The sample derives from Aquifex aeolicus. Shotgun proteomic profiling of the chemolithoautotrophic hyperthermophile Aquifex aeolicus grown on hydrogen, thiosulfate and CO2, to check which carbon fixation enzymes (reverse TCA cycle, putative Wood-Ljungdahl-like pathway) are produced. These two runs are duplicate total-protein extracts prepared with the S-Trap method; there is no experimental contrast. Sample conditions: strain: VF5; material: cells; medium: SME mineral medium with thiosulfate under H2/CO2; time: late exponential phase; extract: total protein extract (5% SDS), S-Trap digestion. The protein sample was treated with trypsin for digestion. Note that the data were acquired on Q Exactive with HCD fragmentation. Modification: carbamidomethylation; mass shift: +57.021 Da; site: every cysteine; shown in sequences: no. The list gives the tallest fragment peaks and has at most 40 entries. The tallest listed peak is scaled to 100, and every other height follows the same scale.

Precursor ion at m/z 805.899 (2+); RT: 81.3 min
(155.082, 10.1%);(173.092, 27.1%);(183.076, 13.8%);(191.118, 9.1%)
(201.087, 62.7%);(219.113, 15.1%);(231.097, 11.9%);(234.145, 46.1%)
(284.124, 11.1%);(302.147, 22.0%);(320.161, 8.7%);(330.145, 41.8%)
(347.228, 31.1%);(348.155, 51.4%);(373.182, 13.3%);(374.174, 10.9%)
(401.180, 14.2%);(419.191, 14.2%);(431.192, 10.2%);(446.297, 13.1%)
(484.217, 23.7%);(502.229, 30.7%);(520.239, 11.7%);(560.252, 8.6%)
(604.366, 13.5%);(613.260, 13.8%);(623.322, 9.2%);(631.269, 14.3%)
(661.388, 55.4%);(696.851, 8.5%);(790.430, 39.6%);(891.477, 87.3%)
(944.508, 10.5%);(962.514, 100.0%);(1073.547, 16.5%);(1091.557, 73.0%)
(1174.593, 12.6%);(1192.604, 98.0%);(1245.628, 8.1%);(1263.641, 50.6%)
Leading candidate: EAFATEATEGGTVISK
Probability correct: 99%
Share of listed intensity explained: 89%
Bonds covered: 12 of 15
Protein: Oxaloacetate decarboxylase alpha chain (oadA, O67544)
Peaks accounted for:
(155.082, 10.1%) none;(173.092, 27.1%) a_2;(183.076, 13.8%) b_2-H2O;(191.118, 9.1%) internal AF-CO
(201.087, 62.7%) b_2;(219.113, 15.1%) internal AF;(231.097, 11.9%) internal TE;(234.145, 46.1%) y_2
(284.124, 11.1%) none;(302.147, 22.0%) none;(320.161, 8.7%) a_3;(330.145, 41.8%) b_3-H2O
(347.228, 31.1%) y_3;(348.155, 51.4%) b_3;(373.182, 13.3%) none;(374.174, 10.9%) none
(401.180, 14.2%) b_4-H2O;(419.191, 14.2%) b_4;(431.192, 10.2%) none;(446.297, 13.1%) y_4
(484.217, 23.7%) none;(502.229, 30.7%) b_5-H2O;(520.239, 11.7%) b_5;(560.252, 8.6%) none
(604.366, 13.5%) y_6;(613.260, 13.8%) none;(623.322, 9.2%) y_13-H2O^2;(631.269, 14.3%) b_6-H2O
(661.388, 55.4%) y_7;(696.851, 8.5%) y_14-H2O^2;(790.430, 39.6%) y_8;(891.477, 87.3%) y_9
(944.508, 10.5%) y_10-H2O;(962.514, 100.0%) y_10;(1073.547, 16.5%) y_11-H2O;(1091.557, 73.0%) y_11
(1174.593, 12.6%) y_12-H2O;(1192.604, 98.0%) y_12;(1245.628, 8.1%) y_13-H2O;(1263.641, 50.6%) y_13